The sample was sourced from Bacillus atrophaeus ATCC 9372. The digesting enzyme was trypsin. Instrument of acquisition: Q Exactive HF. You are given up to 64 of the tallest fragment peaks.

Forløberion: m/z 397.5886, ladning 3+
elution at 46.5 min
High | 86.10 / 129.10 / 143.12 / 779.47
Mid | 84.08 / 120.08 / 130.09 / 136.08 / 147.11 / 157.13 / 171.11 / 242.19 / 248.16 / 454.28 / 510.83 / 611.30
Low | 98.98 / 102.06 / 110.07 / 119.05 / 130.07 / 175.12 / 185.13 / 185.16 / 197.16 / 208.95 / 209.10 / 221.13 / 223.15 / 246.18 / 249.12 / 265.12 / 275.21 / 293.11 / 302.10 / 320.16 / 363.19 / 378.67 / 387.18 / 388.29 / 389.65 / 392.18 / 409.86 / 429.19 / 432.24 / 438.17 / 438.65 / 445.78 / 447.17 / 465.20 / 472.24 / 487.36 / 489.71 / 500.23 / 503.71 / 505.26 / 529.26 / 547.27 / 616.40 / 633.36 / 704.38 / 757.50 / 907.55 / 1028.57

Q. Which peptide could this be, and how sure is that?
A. GILKYEVLKK - almost certain, 99%

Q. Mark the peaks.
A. 129.10 -> y1-H2O+, 143.12 -> a2+, 86.10 -> Imm-L/I, 779.47 -> y6+, 84.08 -> Imm-K-NH3, 136.08 -> Imm-Y, 510.83 -> y8++, 147.11 -> y1+, 242.19 -> int LK, 454.28 -> y7++, 171.11 -> b2+, 130.09 -> y1-NH3+, 388.29 -> y3+, 392.18 -> int YEV, 275.21 -> y2+, 487.36 -> y4+, 293.11 -> int YE, 616.40 -> y5+, 907.55 -> y7+, 102.06 -> Imm-E, 505.26 -> int YEVL, 265.12 -> int YE-CO
Looks chimeric with: HAGYAFDADVK [z=3] - 209.10 -> b2+, 246.18 -> y2+, 429.19 -> b4+, 432.24 -> y4+, 500.23 -> b5+, 547.27 -> y5+